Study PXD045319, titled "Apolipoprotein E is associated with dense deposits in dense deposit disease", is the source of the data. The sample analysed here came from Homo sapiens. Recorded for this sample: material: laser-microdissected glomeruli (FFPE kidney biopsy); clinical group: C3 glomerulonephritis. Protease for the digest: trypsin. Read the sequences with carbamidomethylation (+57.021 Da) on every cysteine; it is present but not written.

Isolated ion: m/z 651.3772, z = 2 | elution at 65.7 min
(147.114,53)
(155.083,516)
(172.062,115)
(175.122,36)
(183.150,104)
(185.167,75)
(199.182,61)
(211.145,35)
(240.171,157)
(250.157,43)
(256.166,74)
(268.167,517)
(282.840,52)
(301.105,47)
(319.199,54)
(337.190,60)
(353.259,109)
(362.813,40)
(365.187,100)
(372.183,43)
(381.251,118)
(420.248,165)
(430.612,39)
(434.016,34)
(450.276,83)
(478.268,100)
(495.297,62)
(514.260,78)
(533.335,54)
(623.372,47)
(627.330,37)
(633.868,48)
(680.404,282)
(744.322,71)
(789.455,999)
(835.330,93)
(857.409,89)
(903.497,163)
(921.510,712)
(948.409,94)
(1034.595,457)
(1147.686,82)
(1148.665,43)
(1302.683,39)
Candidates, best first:
* GPLINRPHLER	0.50
* PGLIYNIGIDVK	0.15
More than one sequence is compatible with the scan.
Measured neutral mass: 1300.740 Da
Identified fragments for the first candidate:
- b(2), 155.08
- y(1), 175.12
- internal PL-CO, 183.15
- internal PL, 211.15
- a(3), 240.17
- b(3)-H2O, 250.16
- b(3), 268.17
- a(4), 353.26
- b(4), 381.25
- b(5)-NH3, 478.27
- b(5), 495.30
- y(6)-H2O, 789.46
- y(7)-H2O, 903.50
- y(7), 921.51
- y(8), 1034.60
- y(9), 1147.69